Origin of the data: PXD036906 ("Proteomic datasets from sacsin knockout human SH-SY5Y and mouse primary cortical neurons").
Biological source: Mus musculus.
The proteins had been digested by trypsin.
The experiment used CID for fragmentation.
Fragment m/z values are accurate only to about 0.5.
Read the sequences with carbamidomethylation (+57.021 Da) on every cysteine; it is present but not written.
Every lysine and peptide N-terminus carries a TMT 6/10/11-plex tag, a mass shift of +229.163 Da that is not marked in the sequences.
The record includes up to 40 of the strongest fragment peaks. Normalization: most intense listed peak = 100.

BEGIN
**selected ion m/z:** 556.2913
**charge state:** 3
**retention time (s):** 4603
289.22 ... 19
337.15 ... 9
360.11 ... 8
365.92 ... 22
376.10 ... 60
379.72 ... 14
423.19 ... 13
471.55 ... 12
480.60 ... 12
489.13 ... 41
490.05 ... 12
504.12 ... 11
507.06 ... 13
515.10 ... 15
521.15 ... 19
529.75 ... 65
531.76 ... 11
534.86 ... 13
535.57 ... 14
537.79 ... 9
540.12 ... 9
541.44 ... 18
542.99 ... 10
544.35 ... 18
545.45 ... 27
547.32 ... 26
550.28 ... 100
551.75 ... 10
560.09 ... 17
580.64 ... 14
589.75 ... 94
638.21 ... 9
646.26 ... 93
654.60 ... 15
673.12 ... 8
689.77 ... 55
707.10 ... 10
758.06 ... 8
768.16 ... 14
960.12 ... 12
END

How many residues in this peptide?
14 residues in total.

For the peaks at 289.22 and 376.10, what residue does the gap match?
The residue matching the gap of 86.88 is serine (S), residue mass 87.03.

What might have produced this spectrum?
VVDSGASDFAISNR (very strong)

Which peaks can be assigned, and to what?
550.28 = prec-H2O+++; 589.75 = b10++; 646.26 = b11++; 376.10 = y3; 689.77 = b12++; 489.13 = y4; 289.22 = y2; 560.09 = y5; 423.19 = b7++; 480.60 = b8++; 490.05 = y4 iso1; 707.10 = y6

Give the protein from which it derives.
Alpha-mannosidase 2x (Man2a2, Q8BRK9), residues 755 to 768; the same sequence is also encoded elsewhere (other genes: 1).